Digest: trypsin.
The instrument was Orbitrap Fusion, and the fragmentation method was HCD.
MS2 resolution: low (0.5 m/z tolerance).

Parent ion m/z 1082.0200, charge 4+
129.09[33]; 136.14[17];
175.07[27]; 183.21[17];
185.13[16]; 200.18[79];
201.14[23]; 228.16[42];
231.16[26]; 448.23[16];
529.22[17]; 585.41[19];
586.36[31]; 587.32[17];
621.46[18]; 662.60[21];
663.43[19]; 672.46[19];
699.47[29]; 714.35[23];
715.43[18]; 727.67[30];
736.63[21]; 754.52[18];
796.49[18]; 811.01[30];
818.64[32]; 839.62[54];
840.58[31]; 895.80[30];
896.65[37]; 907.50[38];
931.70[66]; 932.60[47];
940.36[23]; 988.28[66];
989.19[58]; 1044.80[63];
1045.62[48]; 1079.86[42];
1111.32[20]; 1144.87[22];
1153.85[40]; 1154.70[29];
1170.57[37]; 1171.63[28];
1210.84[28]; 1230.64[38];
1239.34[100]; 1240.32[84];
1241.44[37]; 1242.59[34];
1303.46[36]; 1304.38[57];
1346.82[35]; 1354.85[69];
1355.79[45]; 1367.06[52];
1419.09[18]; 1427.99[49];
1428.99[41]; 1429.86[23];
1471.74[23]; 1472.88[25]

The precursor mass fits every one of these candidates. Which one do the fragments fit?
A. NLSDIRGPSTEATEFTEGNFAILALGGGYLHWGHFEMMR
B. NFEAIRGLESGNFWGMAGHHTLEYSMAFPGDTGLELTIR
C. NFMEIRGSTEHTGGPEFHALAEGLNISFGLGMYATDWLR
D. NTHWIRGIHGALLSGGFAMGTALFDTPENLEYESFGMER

A

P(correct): 99%
Explained peaks: 175.07 = y1, 907.50 = y7, 1230.64 = y9, 811.01 = y13^2, 839.62 = y14^2, 931.70 = y16^2, 988.28 = y17^2, 1044.80 = y18^2, 1079.86 = y19^2, 1153.85 = y20^2, 1210.84 = y21^2, 1239.34 = y22^2, 1303.46 = y23^2, 1427.99 = y25^2, 1367.06 = y37^3, 228.16 = b2, 699.47 = b6, 940.36 = b9, 1170.57 = b11, 621.46 = b12^2, 1471.74 = b14, 736.63 = b14^2, 1144.87 = y20-H2O^2, 200.18 = a2, 136.14 = imm(Y), 1171.63 = b11+i, 1472.88 = b14+i